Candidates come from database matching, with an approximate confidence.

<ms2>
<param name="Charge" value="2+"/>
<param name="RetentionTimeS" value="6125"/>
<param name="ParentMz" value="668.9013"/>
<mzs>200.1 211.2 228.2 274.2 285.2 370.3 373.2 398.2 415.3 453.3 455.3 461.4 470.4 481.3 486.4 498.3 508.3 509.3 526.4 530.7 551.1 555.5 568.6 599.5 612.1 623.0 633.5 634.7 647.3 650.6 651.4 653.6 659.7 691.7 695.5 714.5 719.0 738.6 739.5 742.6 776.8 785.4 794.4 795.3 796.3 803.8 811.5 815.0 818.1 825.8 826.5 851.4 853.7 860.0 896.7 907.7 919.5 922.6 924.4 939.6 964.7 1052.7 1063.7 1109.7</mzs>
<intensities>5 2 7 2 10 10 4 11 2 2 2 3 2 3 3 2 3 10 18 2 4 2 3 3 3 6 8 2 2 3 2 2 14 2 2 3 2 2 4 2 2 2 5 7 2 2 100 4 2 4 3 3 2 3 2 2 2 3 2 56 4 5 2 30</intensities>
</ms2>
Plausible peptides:
1. (+57.02)-GLGIQPDLIVVR 0.80
2. something else 0.20
Observed mass: 1335.788 Da
Fragment assignments:
274.2	y2
373.2	y3
486.4	y4
599.5	y5
714.5	y6
811.5	y7
939.6	y8
470.4	y8^2
1052.7	y9
1109.7	y10
612.1	y11^2
228.2	b2
285.2	b3
398.2	b4
526.4	b5
851.4	b8
964.7	b9
1063.7	b10
794.4	y7-NH3
922.6	y8-NH3
508.3	b5-H2O
509.3	b5-NH3
200.1	a2
370.3	a4
659.7	precursor-H2O^2

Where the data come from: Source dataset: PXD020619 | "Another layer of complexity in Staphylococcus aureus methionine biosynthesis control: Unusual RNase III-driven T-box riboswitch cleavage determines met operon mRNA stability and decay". This one is from Staphylococcus aureus subsp. aureus str. Newman. Experimental condition: strain: Newman; material: cells; medium: chemically defined medium without methionine; treatment: methionine addition after methionine deprivation; dose: 10 mM methionine; time: 60 min after methionine addition; method: Orbitrap Elite, label-free. The proteins were cleaved with trypsin. Fragmentation was done with CID. Low-resolution MS/MS; allow 0.5 m/z on fragment masses.